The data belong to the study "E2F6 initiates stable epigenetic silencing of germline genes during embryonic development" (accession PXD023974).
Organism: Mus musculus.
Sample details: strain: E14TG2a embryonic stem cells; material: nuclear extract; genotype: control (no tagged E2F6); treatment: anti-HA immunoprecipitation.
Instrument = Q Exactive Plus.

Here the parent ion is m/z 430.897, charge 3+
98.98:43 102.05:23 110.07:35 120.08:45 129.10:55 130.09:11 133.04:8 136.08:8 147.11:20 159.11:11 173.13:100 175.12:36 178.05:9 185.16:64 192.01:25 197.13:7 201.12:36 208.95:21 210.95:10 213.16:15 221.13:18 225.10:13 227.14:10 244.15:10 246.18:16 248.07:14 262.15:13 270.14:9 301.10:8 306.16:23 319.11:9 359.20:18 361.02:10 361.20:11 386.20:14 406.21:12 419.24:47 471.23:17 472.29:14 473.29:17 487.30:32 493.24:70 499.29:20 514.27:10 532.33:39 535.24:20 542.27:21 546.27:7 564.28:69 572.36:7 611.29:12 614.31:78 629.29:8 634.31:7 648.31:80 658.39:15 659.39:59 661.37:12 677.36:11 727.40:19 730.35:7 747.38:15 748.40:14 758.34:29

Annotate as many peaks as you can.
b6 = 614.31 | y4 = 493.24 | y5 = 564.28 | y1-H2O = 129.10 | immonium E = 102.05 | y1 = 147.11 | b5 = 499.29 | b7 = 727.40 | y2 = 246.18 | b4 = 386.20 | y3 = 406.21 | y1-NH3 = 130.09 | y6 = 677.36 | internal ASC[Carbamidomethyl] = 319.11 | immonium C(cam) = 133.04 | internal ASC[Carbamidomethyl]-H2O = 301.10

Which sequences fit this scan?
KAEGLDLASC[Carbamidomethyl]VK (99%)

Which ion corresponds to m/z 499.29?
Ion b5 is the peak at m/z 499.29: the first 5 residues (KAEGL), charge 1+.